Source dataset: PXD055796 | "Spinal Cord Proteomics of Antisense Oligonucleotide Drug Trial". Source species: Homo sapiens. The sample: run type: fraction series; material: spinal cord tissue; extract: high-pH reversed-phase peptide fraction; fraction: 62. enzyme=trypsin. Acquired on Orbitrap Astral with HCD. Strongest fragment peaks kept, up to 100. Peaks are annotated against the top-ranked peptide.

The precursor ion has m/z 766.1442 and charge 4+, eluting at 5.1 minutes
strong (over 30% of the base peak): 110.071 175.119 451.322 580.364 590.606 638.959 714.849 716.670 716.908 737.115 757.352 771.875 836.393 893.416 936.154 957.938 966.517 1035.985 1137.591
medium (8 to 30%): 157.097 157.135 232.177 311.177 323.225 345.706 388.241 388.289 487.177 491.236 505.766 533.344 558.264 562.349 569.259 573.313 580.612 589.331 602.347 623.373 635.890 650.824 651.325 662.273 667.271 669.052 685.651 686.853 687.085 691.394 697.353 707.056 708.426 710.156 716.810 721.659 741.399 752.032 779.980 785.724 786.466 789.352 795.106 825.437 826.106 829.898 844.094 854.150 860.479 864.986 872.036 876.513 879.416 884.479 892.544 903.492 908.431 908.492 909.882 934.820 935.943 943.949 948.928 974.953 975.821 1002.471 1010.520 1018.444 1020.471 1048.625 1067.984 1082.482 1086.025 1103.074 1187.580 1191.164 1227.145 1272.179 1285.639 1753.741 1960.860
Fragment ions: y1 (451.322), y2 (580.364), y3 (708.426), y5 (892.544), y7 (1048.625), b7 (1137.591), b8²⁺ (650.824), b9²⁺ (714.849), b10²⁺ (771.875), b11²⁺ (836.393), b12²⁺ (893.416), b13²⁺ (957.938), b13³⁺ (638.959), b15²⁺ (1035.985), y2-H2O (562.349), y3-NH3 (691.394), y3-H2O²⁺ (345.706), y18-H2O²⁺ (1187.580), b13-H2O²⁺ (948.928), int. NENE (487.177), imm(H) (110.071), b8²⁺+i (651.325)
Putative peptide: [TMTpro]-HIDC[Carbamidomethyl]AHVYQNENEVGVAIQEK[TMTpro]
P(correct): 99%
Runners-up: -
PTMs: a TMTpro tag on the N-terminus, carbamidomethylation on C4 and a TMTpro tag on K21; Mass error: -3.5 ppm; Share of listed intensity explained: 36%; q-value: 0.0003; Protein match: Aldo-keto reductase family 1 member B1 (AKR1B1, P15121); Residues: 42-62; Neutral mass: 3060.548 Da